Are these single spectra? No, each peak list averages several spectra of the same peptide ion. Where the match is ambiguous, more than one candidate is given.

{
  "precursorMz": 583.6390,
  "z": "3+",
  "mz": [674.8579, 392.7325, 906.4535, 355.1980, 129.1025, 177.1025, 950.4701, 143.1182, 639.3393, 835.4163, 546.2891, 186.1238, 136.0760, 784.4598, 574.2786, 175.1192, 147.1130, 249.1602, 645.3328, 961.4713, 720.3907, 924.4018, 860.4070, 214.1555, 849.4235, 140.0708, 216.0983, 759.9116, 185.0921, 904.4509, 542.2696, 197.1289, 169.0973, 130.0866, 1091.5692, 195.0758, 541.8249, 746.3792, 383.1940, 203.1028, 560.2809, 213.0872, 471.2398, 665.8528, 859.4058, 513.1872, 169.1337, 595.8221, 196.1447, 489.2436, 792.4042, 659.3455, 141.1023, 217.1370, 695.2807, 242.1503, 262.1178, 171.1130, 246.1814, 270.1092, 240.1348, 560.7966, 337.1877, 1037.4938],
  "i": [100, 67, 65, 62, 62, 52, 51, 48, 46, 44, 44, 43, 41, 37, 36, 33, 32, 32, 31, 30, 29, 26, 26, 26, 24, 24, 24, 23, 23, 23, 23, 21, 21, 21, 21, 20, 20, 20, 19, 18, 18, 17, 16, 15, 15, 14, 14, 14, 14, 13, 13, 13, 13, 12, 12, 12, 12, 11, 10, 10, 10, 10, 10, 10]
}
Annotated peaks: 129.1025 y(1)-H2O; 130.0866 y(1)-NH3; 147.1130 y(1); 203.1028 a(2); 213.0872 b(2)-H2O; 242.1503 int GIA; 246.1814 y(2); 270.1092 b(3)-H2O; 383.1940 b(4)-H2O; 546.2891 y(10)^2+; 595.8221 y(11)^2+; 639.3393 y(12)^2+; 665.8528 y(13)-H2O^2+; 674.8579 y(13)^2+; 720.3907 y(7); 759.9116 y(15)^2+; 1091.5692 y(10)
Putative IDs:
  ETGIASVK(+58.01)ANGTSQTVK (99%)
Formula: C72H125N21O29
Calculated mass: 1747.8952 Da
Explained intensity: 29%
Source protein: UPF0339 protein YegP (yegP, P76402)
Species: Escherichia coli
Residues whose order the peaks leave open: E1-T2, G3-I4, K8-N10, G11-T15

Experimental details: Source species: Escherichia coli. Which fragmentation method? HCD.